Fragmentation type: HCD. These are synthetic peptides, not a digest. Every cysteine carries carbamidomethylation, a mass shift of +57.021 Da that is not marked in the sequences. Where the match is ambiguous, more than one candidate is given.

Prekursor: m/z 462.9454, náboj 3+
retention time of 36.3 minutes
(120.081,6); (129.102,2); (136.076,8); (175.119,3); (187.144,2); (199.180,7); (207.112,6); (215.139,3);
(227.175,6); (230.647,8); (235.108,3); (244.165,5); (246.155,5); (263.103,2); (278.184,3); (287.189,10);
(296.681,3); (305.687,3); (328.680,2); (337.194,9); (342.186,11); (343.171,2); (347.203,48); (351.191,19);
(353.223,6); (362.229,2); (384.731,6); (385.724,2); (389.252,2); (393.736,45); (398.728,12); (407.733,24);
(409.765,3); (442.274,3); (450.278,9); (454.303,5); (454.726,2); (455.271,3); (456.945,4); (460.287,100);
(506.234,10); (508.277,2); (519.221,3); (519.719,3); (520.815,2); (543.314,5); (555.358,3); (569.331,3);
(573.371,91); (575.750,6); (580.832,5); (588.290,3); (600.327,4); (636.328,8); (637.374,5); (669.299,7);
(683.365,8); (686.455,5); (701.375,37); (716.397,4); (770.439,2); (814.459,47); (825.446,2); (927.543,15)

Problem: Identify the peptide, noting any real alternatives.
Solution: LLRGCTLLLTAR
Estimated probability: 0.99

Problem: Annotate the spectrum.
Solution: 175.12 = y(1) | 187.14 = TL-CO internal | 199.18 = a(2) | 215.14 = TL internal | 227.18 = b(2) | 230.65 = y(4) 2+ | 246.16 = y(2) | 278.18 = y(5)-H2O 2+ | 287.19 = y(5) 2+ | 342.19 = b(6)-H2O 2+ | 347.20 = y(3) | 351.19 = b(6) 2+ | 398.73 = b(7)-H2O 2+ | 407.73 = b(7) 2+ | 442.27 = y(4)-H2O | 455.27 = b(8)-H2O 2+ | 456.95 = p-H2O 3+ | 460.29 = y(4) | 520.82 = b(9) 2+ | 555.36 = y(5)-H2O | 573.37 = y(5) | 580.83 = y(10) 2+ | 600.33 = b(5) | 637.37 = y(11) 2+ | 683.37 = b(6)-H2O | 686.46 = y(6) | 701.38 = b(6) | 814.46 = b(7) | 927.54 = b(8)

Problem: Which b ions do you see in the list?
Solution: b2, b5, b6, b7, b8 and b9.